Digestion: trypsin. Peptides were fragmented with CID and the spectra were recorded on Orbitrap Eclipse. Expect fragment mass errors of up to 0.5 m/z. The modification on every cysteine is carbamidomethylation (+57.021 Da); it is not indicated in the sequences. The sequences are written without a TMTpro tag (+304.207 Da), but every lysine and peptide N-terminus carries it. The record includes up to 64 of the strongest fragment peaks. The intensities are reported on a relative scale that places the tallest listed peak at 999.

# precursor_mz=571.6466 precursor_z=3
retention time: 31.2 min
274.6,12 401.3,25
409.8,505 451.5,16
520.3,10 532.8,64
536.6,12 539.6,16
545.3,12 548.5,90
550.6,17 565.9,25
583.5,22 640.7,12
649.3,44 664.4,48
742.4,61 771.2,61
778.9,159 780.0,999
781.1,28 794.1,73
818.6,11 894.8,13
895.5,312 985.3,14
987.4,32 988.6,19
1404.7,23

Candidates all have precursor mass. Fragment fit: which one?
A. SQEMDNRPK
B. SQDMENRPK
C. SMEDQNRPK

(A)

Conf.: confident, 99%
Fragment ions:
- 409.8: y4^2+
- 532.8: y6^2+
- 548.5: y2
- 565.9: parent-H2O^3+
- 583.5: b7^2+
- 649.3: b3
- 818.6: y4
- 895.5: b5